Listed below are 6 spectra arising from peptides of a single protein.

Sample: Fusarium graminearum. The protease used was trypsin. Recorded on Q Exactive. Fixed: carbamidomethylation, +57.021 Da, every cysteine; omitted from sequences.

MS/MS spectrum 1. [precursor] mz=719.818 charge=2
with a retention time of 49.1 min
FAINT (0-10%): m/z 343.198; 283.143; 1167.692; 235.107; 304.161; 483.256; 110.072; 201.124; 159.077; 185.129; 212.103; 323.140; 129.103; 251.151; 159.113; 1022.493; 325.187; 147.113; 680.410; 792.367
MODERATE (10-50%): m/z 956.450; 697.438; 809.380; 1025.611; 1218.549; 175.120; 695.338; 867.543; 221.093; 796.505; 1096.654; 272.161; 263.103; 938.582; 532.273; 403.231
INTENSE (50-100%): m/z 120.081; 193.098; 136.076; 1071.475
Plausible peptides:
* GYFDFNYEVER (confidence 99%)
Labelled peaks: 120.081 imm F, 136.076 imm Y, 175.120 y_1, 193.098 a_2, 221.093 b_2, 235.107 int(FD-CO), 263.103 int(FD), 304.161 y_2, 403.231 y_3, 532.273 y_4, 695.338 y_5, 809.380 y_6, 956.450 y_7, 1071.475 y_8, 1218.549 y_9

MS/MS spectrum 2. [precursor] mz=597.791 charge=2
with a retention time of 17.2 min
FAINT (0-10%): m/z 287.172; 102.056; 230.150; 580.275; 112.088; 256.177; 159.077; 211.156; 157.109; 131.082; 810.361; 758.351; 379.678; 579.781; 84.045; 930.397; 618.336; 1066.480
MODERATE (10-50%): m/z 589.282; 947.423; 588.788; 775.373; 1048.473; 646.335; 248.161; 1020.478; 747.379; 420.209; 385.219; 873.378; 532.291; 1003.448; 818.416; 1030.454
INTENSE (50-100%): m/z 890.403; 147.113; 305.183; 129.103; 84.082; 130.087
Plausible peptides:
* RVEFNEDGTK (confidence 99%)
Labelled peaks: 84.045 imm E-H2O, 84.082 imm K-NH3, 102.056 imm E, 112.088 imm R-NH3, 129.103 y_1-H2O, 130.087 y_1-NH3, 131.082 int(GT-CO), 147.113 y_1, 159.077 int(GT), 230.150 y_2-H2O, 248.161 y_2, 256.177 b_2, 287.172 y_3-H2O, 305.183 y_3, 379.678 b_6-NH3^2+, 385.219 b_3, 420.209 y_4, 532.291 b_4, 588.788 prec-H2O^2+, 589.282 prec-NH3^2+, 618.336 a_5, 646.335 b_5, 747.379 a_6, 758.351 b_6-NH3, 775.373 b_6, 810.361 y_7, 873.378 b_7-NH3, 890.403 b_7, 930.397 b_8-NH3, 947.423 b_8, 1020.478 a_9, 1030.454 b_9-H2O, 1048.473 b_9

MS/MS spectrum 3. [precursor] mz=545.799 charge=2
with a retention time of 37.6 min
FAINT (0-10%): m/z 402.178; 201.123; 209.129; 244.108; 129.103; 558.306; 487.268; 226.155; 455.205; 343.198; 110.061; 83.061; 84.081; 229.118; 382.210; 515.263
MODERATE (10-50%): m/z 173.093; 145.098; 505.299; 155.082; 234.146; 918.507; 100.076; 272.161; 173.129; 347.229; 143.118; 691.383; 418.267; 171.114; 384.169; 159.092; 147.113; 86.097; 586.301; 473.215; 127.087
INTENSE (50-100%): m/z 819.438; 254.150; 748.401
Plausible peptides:
* ATVAGWSALSK (confidence 99%)
Labelled peaks: 84.081 imm K-NH3, 86.097 imm L/I, 129.103 y_1-H2O, 143.118 int(VA-CO), 145.098 a_2, 147.113 y_1, 155.082 b_2-H2O, 159.092 imm W, 171.114 int(VA), 173.093 b_2, 173.129 int(TV-CO), 201.123 int(TV), 234.146 y_2, 244.108 int(GW), 254.150 b_3-H2O, 272.161 b_3, 343.198 b_4, 347.229 y_3, 382.210 b_5-H2O, 402.178 int(AGWS), 418.267 y_4, 505.299 y_5, 558.306 a_6, 586.301 b_6, 691.383 y_6, 748.401 y_7, 819.438 y_8, 918.507 y_9

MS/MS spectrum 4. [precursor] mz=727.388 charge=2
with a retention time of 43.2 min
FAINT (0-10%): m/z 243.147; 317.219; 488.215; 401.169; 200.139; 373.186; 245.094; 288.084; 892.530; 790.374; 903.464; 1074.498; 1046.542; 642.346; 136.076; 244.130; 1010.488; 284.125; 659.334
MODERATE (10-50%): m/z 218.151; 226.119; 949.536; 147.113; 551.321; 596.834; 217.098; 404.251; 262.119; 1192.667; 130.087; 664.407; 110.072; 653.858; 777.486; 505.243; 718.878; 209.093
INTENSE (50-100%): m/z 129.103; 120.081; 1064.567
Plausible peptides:
* FNKDGDLIFSVAK (confidence 99%)
Labelled peaks: 120.081 imm F, 129.103 y_1-H2O, 130.087 y_1-NH3, 147.113 y_1, 200.139 y_2-H2O, 218.151 y_2, 243.147 int(NK), 244.130 int(KD), 245.094 b_2-NH3, 262.119 b_2, 288.084 int(DGD), 317.219 y_3, 373.186 b_3-NH3, 401.169 int(DGDL), 404.251 y_4, 488.215 b_4-NH3, 505.243 b_4, 551.321 y_5, 596.834 y_11^2+, 653.858 y_12^2+, 664.407 y_6, 718.878 prec-NH3^2+, 777.486 y_7, 790.374 b_7, 903.464 b_8, 949.536 y_9, 1064.567 y_10, 1192.667 y_11

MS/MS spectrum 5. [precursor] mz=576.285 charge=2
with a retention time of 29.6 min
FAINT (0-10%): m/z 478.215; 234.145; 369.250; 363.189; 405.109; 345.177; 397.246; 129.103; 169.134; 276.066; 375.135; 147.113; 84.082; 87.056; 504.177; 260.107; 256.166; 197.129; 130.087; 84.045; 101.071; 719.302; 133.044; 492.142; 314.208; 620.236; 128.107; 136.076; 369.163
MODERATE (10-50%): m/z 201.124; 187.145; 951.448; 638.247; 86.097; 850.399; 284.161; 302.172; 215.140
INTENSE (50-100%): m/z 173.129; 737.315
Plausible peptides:
* SLTIVCDESK (confidence 99%)
Labelled peaks: 84.045 imm E-H2O, 84.082 imm K-NH3, 86.097 imm L/I, 129.103 y_1-H2O, 130.087 y_1-NH3, 133.044 imm C(cam), 147.113 y_1, 173.129 a_2, 187.145 int(LT-CO), 197.129 int(LT-H2O), 201.124 b_2, 215.140 int(LT), 234.145 y_2, 260.107 int(VC), 276.066 int(CD), 284.161 b_3-H2O, 302.172 b_3, 314.208 int(TIV), 345.177 y_3-H2O, 363.189 y_3, 369.163 y_6^2+, 375.135 int(VCD), 397.246 b_4-H2O, 405.109 int(CDE), 478.215 y_4, 492.142 int(CDES), 504.177 int(VCDE), 620.236 y_5-H2O, 638.247 y_5, 719.302 y_6-H2O, 737.315 y_6, 850.399 y_7, 951.448 y_8

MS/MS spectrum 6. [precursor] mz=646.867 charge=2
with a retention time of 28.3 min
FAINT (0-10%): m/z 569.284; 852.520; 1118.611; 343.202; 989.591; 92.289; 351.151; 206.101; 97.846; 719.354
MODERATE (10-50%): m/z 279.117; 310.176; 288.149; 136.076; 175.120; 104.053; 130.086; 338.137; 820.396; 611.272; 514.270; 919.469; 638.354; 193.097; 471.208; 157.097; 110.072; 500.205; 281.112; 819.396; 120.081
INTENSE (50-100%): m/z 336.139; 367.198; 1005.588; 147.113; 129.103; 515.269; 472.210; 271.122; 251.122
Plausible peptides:
* MRPILLAGHER (confidence 98%)
Labelled peaks: 104.053 imm M, 110.072 imm H, 175.120 y_1, 271.122 b_2-NH3, 288.149 b_2, 367.198 b_3-H2O, 569.284 y_5, 638.354 prec-NH3^2+, 852.520 b_8, 989.591 b_9, 1005.588 y_9, 1118.611 b_10

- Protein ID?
  Eukaryotic translation initiation factor 3 subunit I (TIF34, A0A2H3FFC3, Gibberella zeae).

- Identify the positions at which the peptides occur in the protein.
  MRPILLAGHER (1-11), FNKDGDLIFSVAK (18-30), RVEFNEDGTK (98-107), SLTIVCDESK (140-149), ATVAGWSALSK (150-160), GYFDFNYEVER (320-330).

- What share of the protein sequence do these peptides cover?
  66 of 337 residues (20%).